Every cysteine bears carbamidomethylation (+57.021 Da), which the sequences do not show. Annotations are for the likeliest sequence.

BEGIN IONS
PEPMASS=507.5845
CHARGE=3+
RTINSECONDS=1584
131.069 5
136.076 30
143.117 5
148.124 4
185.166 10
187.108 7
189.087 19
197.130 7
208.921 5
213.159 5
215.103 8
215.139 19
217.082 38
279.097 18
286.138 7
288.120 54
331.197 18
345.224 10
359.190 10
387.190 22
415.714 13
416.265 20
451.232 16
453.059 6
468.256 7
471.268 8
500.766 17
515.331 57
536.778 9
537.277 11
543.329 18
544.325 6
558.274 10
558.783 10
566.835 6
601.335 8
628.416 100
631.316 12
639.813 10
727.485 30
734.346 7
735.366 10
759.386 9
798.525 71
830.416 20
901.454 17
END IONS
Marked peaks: 136.076 = Y immonium, 215.139 = a2, 286.138 = internal DVA, 331.197 = y3, 415.714 = y7++, 451.232 = y8++, 468.256 = y4, 500.766 = y9++, 558.274 = y10++, 631.316 = y5, 639.813 = y11++, 759.386 = y6, 830.416 = y7, 901.454 = y8
Possible sequences:
#1 ELYDVAAQYHPSK (confident)
PTMs: none
Formula: C69H101N17O22
Calculated monoisotopic mass: 1519.7307 Da
Mass error: +0.6 ppm
Intensity explained: 25%
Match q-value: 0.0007
Protein match: L-glutamate gamma-semialdehyde dehydrogenase (rocA1, A0A0D8FXG3)
Residues: 207-219
Protein's organism: Ferrimicrobium acidiphilum
Order taken from the database: E1-L2, P11-K13
Probable second peptide in the scan: SEAVIVAAVR (2+), giving 217.082 = b2, 288.120 = b3, 345.224 = y3, 387.190 = b4, 416.265 = y4, 515.331 = y5, 628.416 = y6, 727.485 = y7, 798.525 = y8

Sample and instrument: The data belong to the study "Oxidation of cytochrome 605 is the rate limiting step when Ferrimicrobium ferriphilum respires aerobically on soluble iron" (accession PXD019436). Sample source (organism): Ferrimicrobium acidiphilum DSM 19497. The sample: strain: DSM 19497; material: cells. Proteins were subjected to digestion with trypsin. Precursors were fragmented using HCD; instrument: Orbitrap Fusion.